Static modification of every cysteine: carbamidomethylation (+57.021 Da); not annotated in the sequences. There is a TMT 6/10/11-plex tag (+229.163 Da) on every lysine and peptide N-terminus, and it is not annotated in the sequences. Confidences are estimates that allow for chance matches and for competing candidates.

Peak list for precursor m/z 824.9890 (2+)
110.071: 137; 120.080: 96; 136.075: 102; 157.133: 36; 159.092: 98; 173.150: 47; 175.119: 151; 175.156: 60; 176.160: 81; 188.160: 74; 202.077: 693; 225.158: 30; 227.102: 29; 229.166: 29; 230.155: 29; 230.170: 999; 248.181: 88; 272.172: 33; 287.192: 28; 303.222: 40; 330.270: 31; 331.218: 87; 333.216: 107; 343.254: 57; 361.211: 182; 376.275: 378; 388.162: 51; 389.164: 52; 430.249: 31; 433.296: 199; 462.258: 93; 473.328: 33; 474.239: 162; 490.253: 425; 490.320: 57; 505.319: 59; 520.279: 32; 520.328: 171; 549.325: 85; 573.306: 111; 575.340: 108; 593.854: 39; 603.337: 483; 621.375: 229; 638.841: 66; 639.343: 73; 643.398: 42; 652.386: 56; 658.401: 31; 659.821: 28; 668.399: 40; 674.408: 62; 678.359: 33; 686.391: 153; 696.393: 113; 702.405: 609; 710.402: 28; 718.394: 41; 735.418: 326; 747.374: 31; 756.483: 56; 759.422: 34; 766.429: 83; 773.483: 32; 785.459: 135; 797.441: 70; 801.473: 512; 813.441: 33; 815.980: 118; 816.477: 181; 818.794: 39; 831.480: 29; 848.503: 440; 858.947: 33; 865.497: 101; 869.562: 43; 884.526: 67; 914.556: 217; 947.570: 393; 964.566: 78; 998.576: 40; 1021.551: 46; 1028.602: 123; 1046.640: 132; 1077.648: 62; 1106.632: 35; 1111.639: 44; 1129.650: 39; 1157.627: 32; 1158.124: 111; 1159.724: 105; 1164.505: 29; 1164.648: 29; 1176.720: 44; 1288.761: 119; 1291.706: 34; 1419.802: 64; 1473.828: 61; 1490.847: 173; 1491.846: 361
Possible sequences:
  MELVVLNTSGK, very strong
Mods: only the fixed ones
Formula: C67[13C]8H131N15[15N]2O21S
Matched intensity: 56%
Cleavages seen: 10 of 10
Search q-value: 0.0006
Order not fixed by the main ion series: none
Peaks accounted for: 230.17 [intact tag]; 702.41 [b4+]; 801.47 [b5+]; 603.34 [b3+]; 848.50 [y6+]; 490.25 [b2+]; 947.57 [y7+]; 376.28 [y1+]; 735.42 [y5+]; 621.38 [y4+]; 914.56 [b6+]; 433.30 [y2+]; 361.21 [b1+]; 816.48 [prec-NH3++]; 520.33 [y3+]; 1046.64 [y8+]; 1028.60 [b7+]; 1288.76 [y10+]; 815.98 [prec-H2O++]; 575.34 [a3+]; 333.22 [a1+]; 1159.72 [y9+]; 462.26 [a2+]; 674.41 [a4+]; 1111.64 [b8-H2O+]; 718.39 [y5-NH3+]; 1129.65 [b8+]; 773.48 [a5+]; 831.48 [y6-NH3+]

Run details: Organism of origin: Chryseobacterium sp. P567. Experimental condition: strain: WX1; material: cells; time: 24 h; medium: doxycycline degradation medium. Digestion of the proteins employed trypsin. The measurements used Orbitrap Exploris 480 as the mass spectrometer and HCD for fragmentation.